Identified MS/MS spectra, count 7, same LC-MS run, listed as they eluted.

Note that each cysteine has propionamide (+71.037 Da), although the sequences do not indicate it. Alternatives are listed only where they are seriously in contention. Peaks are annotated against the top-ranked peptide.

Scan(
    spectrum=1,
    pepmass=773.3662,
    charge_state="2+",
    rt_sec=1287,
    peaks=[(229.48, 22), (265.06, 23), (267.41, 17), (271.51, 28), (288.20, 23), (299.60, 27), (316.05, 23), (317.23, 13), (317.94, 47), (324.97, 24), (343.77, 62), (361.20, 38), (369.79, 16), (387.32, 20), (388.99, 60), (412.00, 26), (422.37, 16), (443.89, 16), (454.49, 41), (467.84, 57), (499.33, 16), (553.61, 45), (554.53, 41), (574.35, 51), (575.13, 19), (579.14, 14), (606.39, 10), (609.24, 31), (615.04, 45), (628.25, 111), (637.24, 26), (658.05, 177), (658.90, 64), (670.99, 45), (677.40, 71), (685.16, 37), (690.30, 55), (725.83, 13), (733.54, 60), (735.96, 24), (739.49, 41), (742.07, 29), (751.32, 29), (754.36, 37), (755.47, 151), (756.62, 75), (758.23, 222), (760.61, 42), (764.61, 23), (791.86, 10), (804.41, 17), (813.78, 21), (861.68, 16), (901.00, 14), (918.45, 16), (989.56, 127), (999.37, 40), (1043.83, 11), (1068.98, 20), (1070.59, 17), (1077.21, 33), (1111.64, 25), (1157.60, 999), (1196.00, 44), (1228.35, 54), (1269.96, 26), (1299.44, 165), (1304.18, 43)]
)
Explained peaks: 989.56 -> y(11), 1157.60 -> y(13) +PA, 1228.35 -> y(14) +A, 1299.44 -> y(15) +A, 317.94 -> b(3) +M[+15.9949]VA, 388.99 -> b(4) +A, 628.25 -> b(7) +PAA, 685.16 -> b(8) +G, 742.07 -> b(9) +G, 999.37 -> b(12) +AAD, 361.20 -> a(4)
Rank 1: M[+15.9949]VAAPAAGGAADAAEEK
How sure: firm

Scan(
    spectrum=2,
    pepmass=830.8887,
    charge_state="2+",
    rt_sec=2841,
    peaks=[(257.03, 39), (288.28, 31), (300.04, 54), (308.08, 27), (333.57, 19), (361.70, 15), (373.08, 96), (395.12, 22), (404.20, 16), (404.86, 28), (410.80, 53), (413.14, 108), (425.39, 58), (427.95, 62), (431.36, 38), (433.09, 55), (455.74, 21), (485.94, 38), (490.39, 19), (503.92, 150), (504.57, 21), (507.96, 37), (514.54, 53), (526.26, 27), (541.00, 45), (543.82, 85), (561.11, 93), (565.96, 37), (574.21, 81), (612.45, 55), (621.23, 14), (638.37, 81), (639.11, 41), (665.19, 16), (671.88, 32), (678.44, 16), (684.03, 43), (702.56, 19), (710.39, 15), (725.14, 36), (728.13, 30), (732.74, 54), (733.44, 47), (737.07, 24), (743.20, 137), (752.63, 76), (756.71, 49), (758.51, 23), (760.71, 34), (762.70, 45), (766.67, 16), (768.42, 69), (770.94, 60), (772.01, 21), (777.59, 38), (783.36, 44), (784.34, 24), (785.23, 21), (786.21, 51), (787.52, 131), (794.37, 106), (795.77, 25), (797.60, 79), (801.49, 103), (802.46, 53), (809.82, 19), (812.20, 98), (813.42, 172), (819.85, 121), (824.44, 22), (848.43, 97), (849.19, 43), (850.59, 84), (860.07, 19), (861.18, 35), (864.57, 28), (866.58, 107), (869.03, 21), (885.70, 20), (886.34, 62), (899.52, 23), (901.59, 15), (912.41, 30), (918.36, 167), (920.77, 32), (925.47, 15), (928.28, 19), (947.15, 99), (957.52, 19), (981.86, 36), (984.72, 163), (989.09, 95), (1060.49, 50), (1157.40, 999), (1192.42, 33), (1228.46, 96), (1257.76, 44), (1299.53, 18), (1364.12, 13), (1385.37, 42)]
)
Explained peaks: 861.18 -> y(9), 918.36 -> y(10) +G, 989.09 -> y(11) +A, 1060.49 -> y(12) +A, 1157.40 -> y(13) +P, 1228.46 -> y(14) +A, 433.09 -> b(4), 503.92 -> b(5) +A, 743.20 -> b(8) +PAA, 928.28 -> b(11) +GGA, 1385.37 -> b(16), 786.21 -> y(8)-H2O, 725.14 -> b(8)-H2O
Rank 1: MMVAAPAAGGAADAAEEK
How sure: firm

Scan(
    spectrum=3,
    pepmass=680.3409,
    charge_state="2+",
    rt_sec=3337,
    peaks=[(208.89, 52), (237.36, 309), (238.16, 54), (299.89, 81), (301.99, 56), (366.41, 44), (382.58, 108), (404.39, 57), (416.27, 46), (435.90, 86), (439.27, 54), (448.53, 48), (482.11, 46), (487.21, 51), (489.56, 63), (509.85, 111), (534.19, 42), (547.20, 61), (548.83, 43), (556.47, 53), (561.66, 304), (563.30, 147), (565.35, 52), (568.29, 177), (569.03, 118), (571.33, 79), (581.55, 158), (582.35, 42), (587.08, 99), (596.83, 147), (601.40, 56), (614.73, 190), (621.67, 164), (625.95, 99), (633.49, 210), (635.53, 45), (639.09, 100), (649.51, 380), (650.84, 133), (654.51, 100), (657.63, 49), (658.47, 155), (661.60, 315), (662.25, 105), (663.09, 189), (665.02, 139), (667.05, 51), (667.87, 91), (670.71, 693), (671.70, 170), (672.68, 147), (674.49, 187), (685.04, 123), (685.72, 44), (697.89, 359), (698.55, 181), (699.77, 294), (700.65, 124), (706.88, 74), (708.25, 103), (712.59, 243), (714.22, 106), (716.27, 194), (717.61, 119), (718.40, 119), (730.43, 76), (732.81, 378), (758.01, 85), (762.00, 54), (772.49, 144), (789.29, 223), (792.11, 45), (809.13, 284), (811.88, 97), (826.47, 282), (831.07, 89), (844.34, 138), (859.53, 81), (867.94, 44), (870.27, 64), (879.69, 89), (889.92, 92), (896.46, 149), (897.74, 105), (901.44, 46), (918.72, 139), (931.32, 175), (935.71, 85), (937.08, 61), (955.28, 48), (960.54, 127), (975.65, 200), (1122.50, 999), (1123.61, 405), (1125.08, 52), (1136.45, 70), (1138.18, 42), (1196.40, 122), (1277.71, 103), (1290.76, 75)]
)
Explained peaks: 789.29 -> y(7), 918.72 -> y(8) +E, 975.65 -> y(9) +G, 1122.50 -> y(10) +F, 561.66 -> y(10) 2+, 237.36 -> b(2) +HV, 366.41 -> b(3)-H2O, 772.49 -> b(7) or y(7)-NH3, 670.71 -> precursor-H2O 2+, 1123.61 -> y(10) 13C
Rank 1: HVFGESDELVAR isolated at M+1
How sure: firm

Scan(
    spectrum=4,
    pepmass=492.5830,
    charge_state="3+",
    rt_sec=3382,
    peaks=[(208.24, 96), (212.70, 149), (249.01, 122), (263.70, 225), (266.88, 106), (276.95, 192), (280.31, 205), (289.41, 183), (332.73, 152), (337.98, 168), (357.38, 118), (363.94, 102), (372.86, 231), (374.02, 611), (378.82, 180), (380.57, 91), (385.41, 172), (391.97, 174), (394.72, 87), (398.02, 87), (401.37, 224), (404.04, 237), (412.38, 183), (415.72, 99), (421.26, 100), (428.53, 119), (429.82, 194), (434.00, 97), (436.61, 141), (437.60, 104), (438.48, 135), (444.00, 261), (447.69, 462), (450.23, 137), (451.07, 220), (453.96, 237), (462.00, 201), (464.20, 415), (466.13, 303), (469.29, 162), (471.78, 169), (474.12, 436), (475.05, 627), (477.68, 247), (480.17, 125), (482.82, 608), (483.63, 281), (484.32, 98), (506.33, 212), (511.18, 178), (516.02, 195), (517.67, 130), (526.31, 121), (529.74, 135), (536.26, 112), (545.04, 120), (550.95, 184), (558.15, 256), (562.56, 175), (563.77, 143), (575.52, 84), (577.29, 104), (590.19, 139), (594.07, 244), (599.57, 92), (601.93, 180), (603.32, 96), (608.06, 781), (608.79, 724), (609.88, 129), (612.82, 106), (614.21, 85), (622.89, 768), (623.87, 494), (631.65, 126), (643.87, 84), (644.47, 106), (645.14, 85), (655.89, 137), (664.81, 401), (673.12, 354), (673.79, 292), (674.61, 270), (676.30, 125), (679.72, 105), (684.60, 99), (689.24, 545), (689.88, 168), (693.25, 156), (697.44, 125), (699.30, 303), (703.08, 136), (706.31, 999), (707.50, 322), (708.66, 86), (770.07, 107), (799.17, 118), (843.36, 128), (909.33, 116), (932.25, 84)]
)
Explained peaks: 526.31 -> y(4), 689.24 -> y(5) +Y, 444.00 -> b(4), 558.15 -> b(5) +N, 673.12 -> b(6) +D, 475.05 -> b(8) 2+ +LY, 608.06 -> b(10) 2+ +HE, 664.81 -> b(11) 2+ +L
Rank 1: TREGNDLYHELK isolated at M+1
How sure: firm

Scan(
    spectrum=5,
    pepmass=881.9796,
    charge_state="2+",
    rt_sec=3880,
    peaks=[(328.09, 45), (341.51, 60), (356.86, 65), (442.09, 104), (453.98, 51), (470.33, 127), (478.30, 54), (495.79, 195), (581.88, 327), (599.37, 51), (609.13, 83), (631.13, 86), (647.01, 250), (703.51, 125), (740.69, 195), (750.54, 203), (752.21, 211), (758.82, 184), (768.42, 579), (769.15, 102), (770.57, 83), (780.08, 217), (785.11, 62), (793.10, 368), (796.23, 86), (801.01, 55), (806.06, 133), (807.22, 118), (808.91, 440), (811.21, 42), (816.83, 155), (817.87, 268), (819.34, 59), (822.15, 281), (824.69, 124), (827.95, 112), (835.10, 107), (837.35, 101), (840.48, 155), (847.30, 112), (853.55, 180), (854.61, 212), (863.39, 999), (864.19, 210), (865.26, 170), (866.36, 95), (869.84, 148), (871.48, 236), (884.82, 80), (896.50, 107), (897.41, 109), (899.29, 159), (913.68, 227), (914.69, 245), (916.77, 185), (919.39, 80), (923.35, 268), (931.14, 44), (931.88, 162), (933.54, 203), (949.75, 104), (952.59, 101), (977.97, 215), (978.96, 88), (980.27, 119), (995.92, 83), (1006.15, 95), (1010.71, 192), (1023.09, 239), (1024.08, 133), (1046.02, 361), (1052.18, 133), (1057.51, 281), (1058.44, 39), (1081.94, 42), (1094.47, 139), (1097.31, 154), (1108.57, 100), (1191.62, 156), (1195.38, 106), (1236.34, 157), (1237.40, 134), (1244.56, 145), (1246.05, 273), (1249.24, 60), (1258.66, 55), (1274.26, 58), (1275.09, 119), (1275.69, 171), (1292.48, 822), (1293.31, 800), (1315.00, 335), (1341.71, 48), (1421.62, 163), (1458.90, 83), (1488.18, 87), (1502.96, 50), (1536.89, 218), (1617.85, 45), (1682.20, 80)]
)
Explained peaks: 752.21 -> y(7), 1094.47 -> y(11), 1195.38 -> y(12) +T, 1292.48 -> y(13) +P, 1421.62 -> y(14) +E, 768.42 -> y(15) 2+ +N, 470.33 -> b(4), 897.41 -> b(9), 1244.56 -> b(12) +LAY, 808.91 -> b(16) 2+, 847.30 -> y(8)-H2O, 442.09 -> a(4), 1293.31 -> y(13) 13C
Rank 1: IINEPTAASLAYGADKK isolated at M+1
How sure: firm

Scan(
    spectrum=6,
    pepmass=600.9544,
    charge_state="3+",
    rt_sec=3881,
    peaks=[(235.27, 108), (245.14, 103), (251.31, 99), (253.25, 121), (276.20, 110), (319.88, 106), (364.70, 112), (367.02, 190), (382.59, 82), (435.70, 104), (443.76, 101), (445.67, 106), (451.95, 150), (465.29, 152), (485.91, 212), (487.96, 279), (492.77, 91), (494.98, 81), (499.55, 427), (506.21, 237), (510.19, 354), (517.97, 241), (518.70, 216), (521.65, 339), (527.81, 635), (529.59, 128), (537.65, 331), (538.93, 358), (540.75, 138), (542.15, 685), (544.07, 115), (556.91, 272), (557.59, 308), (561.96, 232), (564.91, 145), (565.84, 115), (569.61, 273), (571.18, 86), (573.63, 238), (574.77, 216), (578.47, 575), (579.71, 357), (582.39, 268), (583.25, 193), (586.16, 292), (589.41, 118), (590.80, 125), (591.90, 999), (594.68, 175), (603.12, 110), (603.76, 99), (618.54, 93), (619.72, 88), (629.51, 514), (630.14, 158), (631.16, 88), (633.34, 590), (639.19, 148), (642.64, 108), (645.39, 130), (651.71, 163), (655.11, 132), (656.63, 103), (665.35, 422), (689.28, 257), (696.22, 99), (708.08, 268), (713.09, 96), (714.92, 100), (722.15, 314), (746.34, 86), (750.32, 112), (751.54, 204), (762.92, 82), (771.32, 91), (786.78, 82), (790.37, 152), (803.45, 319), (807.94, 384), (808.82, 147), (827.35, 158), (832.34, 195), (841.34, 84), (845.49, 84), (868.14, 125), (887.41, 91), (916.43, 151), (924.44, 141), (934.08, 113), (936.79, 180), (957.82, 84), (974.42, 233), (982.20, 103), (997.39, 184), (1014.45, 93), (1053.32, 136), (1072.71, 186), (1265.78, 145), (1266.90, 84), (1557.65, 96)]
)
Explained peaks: 542.15 -> y(5), 689.28 -> y(6) +F, 746.34 -> y(7) +G, 803.45 -> y(8) +G, 510.19 -> b(5), 868.14 -> b(9), 997.39 -> b(10) +E, 499.55 -> b(10) 2+, 527.81 -> b(11) 2+ +G, 629.51 -> b(13) 2+ +GF, 665.35 -> b(14) 2+ +A, 827.35 -> b(17) 2+ +PNL, 696.22 -> b(7) or y(14) 2+, 594.68 -> precursor-H2O 3+
Rank 1: DGHVTSVGDEGGFAPNLK isolated at M+1
How sure: firm

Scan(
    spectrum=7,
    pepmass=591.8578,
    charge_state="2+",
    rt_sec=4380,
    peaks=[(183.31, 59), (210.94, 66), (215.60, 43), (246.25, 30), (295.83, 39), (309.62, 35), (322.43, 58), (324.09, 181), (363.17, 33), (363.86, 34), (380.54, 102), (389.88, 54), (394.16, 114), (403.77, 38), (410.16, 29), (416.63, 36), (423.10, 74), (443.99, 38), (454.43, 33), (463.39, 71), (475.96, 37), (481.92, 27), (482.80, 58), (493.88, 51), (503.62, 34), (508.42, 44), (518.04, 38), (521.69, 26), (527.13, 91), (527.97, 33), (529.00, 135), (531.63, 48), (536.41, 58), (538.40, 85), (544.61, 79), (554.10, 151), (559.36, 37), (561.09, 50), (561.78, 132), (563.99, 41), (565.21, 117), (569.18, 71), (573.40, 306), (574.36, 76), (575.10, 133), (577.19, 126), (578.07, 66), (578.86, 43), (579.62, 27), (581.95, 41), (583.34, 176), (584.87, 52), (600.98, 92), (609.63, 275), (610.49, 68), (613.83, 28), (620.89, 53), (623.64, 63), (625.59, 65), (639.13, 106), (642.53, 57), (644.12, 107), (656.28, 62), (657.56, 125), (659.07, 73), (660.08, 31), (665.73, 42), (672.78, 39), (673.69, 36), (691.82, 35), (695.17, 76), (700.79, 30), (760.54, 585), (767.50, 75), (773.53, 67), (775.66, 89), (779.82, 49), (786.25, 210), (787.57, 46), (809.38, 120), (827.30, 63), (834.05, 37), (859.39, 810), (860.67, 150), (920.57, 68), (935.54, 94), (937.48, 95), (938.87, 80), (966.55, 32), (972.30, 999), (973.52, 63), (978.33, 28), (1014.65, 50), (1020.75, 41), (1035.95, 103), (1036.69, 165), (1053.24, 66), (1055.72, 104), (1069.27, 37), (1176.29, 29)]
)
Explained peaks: 246.25 -> y(2) +VK, 760.54 -> y(7), 380.54 -> y(7) 2+, 859.39 -> y(8) +V, 972.30 -> y(9) +I, 210.94 -> b(2) +PL, 324.09 -> b(3) +I, 423.10 -> b(4) +V, 639.13 -> b(6) +TD, 937.48 -> b(9) +QGI, 1036.69 -> b(10) +V
Rank 1: PLIVTDQGIVK
How sure: firm

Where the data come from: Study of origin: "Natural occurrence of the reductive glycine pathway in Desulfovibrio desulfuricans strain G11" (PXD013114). Sample origin: Desulfovibrio falkowii. Tests whether Desulfovibrio desulfuricans strain G11 fixes CO2 through the reductive glycine pathway. Label-free proteomes of cells grown autotrophically (H2/CO2/sulphate) were compared with cells grown heterotrophically with added acetate (acetate/H2/CO2/sulphate), in biological replicates; only two heterotrophic runs are in this set. Sample details: strain: G11 (DSM 7057); material: cells; medium: heterotrophic (acetate/H2/CO2/sulphate); time: late exponential phase. Peptides were generated by digestion with trypsin. How were the spectra acquired? On LTQ Orbitrap, using CID. MS2 resolution: low (0.5 m/z tolerance).